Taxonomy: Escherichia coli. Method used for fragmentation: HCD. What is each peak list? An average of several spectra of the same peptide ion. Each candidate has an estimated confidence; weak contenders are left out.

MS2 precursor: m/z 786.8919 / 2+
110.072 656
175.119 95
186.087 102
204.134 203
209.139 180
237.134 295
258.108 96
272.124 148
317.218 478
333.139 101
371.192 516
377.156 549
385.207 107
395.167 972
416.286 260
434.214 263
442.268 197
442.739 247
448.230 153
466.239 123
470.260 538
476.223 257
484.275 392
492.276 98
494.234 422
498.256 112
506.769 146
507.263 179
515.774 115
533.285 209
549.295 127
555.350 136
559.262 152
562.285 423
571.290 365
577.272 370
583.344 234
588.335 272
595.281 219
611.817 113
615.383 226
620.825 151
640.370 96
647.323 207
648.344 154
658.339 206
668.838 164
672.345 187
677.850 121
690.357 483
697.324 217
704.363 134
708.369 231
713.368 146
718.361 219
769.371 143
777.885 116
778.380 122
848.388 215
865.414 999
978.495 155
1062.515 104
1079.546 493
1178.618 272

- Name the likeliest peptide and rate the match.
  EQHVTIPAHQVNAE [secure, 99%]

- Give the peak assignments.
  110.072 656 imm H
175.119 95 unassigned
186.087 102 internal NA
204.134 203 unassigned
209.139 180 internal HV-CO
237.134 295 internal HV
258.108 96 b2
272.124 148 unassigned
317.218 478 unassigned
333.139 101 y3
371.192 516 unassigned
377.156 549 b3-H2O
385.207 107 unassigned
395.167 972 b3
416.286 260 unassigned
434.214 263 internal PAHQ
442.268 197 unassigned
442.739 247 unassigned
448.230 153 unassigned
466.239 123 a4
470.260 538 unassigned
476.223 257 b4-H2O
484.275 392 unassigned
492.276 98 unassigned
494.234 422 b4
498.256 112 b9-H2O++
506.769 146 unassigned
507.263 179 b9++
515.774 115 unassigned
533.285 209 internal PAHQV
549.295 127 unassigned
555.350 136 unassigned
559.262 152 unassigned
562.285 423 b10-H2O++
571.290 365 b10++
577.272 370 b5-H2O
583.344 234 unassigned
588.335 272 unassigned
595.281 219 b5
611.817 113 b11-H2O++
615.383 226 unassigned
620.825 151 b11++
640.370 96 unassigned
647.323 207 internal PAHQVN
648.344 154 unassigned
658.339 206 y12++
668.838 164 b12-H2O++
672.345 187 unassigned
677.850 121 b12++
690.357 483 b6-H2O
697.324 217 y6
704.363 134 b13-H2O++
708.369 231 b6
713.368 146 b13++
718.361 219 unassigned
769.371 143 unassigned
777.885 116 p-H2O++
778.380 122 p-NH3++
848.388 215 y8-NH3
865.414 999 y8
978.495 155 y9
1062.515 104 y10-NH3
1079.546 493 y10
1178.618 272 y11

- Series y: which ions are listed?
  y3, y6, y8, y9, y10, y11 and y12.